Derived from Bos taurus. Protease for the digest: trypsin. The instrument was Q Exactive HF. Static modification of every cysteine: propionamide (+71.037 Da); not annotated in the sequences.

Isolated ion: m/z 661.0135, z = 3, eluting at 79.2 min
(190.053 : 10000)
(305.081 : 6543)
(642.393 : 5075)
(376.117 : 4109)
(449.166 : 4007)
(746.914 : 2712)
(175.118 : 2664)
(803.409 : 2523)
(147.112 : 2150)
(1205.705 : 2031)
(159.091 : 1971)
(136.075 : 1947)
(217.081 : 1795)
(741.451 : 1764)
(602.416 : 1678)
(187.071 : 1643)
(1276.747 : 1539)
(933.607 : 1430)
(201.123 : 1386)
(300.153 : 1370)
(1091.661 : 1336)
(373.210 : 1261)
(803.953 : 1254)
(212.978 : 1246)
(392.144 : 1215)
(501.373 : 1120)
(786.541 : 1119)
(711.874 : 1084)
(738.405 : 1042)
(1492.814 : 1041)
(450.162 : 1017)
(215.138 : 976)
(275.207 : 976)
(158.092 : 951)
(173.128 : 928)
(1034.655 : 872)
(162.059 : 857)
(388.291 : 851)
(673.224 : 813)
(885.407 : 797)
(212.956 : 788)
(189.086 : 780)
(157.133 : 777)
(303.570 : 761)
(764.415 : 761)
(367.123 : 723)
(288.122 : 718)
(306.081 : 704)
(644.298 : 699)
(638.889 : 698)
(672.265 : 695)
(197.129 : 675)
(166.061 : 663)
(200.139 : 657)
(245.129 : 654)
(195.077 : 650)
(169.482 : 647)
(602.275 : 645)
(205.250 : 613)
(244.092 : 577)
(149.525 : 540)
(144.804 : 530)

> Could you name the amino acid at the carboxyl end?
The residue is lysine (K).

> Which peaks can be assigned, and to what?
147.112 y1, 275.207 y2, 388.291 y3, 501.373 y4, 602.416 y5, 786.541 y7, 933.607 y8, 1034.655 y9, 1091.661 y10, 1205.705 y11, 1276.747 y12, 638.889 y12(2+), 1492.814 y14, 746.914 y14(2+), 190.053 b1, 305.081 b2, 376.117 b3, 738.405 y14-NH3(2+), 162.059 a1, 173.128 int LS-CO, 187.071 int DA, 189.086 int SE-CO, 197.129 int LT-H2O, 201.123 int LS, 215.138 int LT, 217.081 int SE, 300.153 int DAL

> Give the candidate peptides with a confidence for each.
(ac)-M(ox)DALSEANGTFALTLLKK (0.99)